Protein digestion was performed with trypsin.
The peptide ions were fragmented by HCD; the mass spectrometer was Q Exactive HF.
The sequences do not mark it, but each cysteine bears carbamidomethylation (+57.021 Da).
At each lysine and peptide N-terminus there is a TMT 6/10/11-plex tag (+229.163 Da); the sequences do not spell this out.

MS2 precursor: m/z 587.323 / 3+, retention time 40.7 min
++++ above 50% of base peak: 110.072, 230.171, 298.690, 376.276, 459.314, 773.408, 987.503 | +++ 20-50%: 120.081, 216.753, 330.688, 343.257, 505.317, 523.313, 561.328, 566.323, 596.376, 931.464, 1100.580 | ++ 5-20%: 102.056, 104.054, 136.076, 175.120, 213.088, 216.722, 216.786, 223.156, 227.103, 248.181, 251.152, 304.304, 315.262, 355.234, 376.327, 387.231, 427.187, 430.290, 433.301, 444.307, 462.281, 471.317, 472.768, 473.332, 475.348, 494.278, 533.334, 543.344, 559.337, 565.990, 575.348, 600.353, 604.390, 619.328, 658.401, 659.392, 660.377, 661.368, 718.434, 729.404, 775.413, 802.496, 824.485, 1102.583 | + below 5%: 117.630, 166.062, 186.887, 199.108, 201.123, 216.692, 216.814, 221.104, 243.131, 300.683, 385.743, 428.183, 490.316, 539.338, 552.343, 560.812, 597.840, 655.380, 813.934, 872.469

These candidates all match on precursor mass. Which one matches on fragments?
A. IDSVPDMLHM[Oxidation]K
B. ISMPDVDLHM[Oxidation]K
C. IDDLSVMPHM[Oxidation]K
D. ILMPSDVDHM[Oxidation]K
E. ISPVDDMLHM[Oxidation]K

Option B. Matched b and y fragment ions: 9 for A, 15 for B, 8 for C, 7 for D and 10 for E.

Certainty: very high, 99%
Assigned peaks:
ion	m/z
imm(M)	104.05
imm(H)	110.07
int. PD	213.09
int. LH-CO	223.16
intact tag	230.17
int. LH	251.15
y3-CH4SO++	298.69
a1	315.26
y3++	330.69
b1	343.26
y4-CH4SO++	355.23
y1	376.28
y4++	387.23
b2	430.29
y2-CH4SO	459.31
y6-CH4SO++	462.28
y6++	494.28
y2	523.31
a3	533.33
b3	561.33
parent-CH4SO+++	565.99
parent-CH4SO+++ isotope	566.32
y3-CH4SO	596.38
b9++	619.33
y3	660.38
b5	773.41
y5-CH4SO	824.49
b6	872.47
b7	987.50
b8	1100.58
y7	1102.58